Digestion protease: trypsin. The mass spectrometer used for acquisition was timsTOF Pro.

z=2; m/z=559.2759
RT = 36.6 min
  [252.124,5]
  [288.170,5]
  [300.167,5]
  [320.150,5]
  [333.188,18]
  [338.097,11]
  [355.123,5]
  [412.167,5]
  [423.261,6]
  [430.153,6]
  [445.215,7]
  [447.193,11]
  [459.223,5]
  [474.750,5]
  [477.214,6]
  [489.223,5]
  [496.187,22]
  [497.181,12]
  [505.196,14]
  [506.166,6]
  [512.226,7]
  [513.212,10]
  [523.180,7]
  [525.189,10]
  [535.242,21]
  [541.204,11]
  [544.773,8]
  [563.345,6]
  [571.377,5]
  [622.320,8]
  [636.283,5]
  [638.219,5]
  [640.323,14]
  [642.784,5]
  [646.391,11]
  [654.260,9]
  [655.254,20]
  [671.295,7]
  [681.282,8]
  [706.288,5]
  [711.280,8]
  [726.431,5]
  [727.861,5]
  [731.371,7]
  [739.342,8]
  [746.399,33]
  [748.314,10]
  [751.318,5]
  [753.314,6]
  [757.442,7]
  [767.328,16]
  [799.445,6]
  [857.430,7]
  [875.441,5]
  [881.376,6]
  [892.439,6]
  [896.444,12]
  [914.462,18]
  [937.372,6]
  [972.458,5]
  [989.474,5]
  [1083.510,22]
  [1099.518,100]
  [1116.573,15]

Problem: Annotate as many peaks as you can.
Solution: 333.19 y2 +WK, 746.40 y5 +WNI, 875.44 y6 +E, 989.47 y7 +N, 857.43 y6-H2O, 972.46 y7-NH3, 355.12 b3-NH3, 541.20 b4-NH3, 654.26 b5-H2O, 655.25 b5-NH3

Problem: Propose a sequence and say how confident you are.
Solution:
1) QNEWNIWK (prob. 0.99)

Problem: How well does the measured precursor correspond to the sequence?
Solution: Using the theoretical m/z of 559.2749, one obtains an error of +1.8 ppm.